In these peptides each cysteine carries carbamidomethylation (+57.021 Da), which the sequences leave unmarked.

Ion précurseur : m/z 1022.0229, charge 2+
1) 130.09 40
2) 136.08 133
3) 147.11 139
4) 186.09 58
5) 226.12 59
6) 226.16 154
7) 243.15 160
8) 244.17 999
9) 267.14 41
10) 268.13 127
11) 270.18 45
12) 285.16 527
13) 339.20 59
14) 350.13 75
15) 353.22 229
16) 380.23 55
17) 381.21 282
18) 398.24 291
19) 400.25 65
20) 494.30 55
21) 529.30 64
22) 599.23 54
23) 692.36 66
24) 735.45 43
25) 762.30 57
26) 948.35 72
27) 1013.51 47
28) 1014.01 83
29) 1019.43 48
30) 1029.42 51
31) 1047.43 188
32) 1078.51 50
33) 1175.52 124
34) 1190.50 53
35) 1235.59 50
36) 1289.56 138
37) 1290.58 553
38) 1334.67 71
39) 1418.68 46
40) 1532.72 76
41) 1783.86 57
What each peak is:
- y1, 147.11
- y2, 244.17
- y4, 400.25
- y5, 529.30
- y6, 692.36
- y10, 1078.51
- y12, 1290.58
- y13, 1418.68
- y14, 1532.72
- b2, 186.09
- b3, 285.16
- b4, 398.24
- y1-NH3, 130.09
- y2-H2O, 226.16
- y11-H2O, 1175.52
- b3-H2O, 267.14
- b3-NH3, 268.13
- b4-H2O, 380.23
- b4-NH3, 381.21
- b5-NH3, 494.30
- b7-H2O, 735.45
- b12-NH3, 1235.59
- b13-NH3, 1334.67
- precursor-NH3^2, 1013.51
- internal NK, 243.15
- internal GVI, 270.18
- internal YEG, 350.13
- internal PDGDDV, 599.23
- imm Y, 136.08
- precursor-NH3^2 M+1, 1014.01
Candidates:
  QGVIINKPDGDDVYEGVPK | very high, 99%
PTMs: none
Molecular formula: C90H143N23O31
Monoisotopic mass: 2042.0320 Da
Error: -0.4 ppm
Matched intensity: 82%
Cleavages seen: 12 of 18
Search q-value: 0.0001
Protein match: Vacuolar-processing enzyme (KK1_023041, A0A151T0P6)
Observed mass: 2042.031 Da
Order not shown by the fragments: Q1-G2, P8-D9, G10-V13, G16-V17

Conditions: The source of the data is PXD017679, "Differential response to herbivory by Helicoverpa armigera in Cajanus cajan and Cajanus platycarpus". Sample species: Cajanus cajan. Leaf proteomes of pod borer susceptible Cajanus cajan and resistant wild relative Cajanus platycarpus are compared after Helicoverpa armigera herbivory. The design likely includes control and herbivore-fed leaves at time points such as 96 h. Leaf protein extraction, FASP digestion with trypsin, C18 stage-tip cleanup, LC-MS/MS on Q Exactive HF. Conditions of this sample: material: leaf. Enzyme: trypsin. Spectra from Q Exactive HF.